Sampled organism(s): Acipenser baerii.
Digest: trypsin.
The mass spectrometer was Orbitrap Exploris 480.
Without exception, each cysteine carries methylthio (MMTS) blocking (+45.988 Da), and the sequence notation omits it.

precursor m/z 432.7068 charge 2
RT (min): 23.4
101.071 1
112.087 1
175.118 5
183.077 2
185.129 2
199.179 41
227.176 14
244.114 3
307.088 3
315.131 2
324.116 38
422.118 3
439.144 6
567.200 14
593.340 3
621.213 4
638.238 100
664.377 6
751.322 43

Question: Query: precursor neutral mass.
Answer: 863.399 Da, the result of (m/z minus 1.00728) times 2.

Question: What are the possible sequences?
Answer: ILAQDCR
Est. probability: 99%

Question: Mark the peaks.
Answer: 175.12 y1 +R, 324.12 y2 +C, 439.14 y3 +D, 567.20 y4 +Q, 638.24 y5 +A, 751.32 y6 +L, 227.18 b2 +IL, 307.09 y2-17, 422.12 y3-17, 621.21 y5-17, 199.18 a2, 185.13 int LA, 315.13 int AQD, 101.07 Imm-Q, 112.09 Imm-R-17

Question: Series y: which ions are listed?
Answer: y1, y2, y3, y4, y5 and y6.

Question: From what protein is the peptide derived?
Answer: Vitellogenin (EOD39_13742, A0A662YPA3, Acipenser ruthenus), residues 1287 to 1293; it is shared, with other genes numbering 2.

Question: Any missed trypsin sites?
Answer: Zero.

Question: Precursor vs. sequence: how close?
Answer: The error is -0.3 ppm, given a calculated m/z of 432.7069.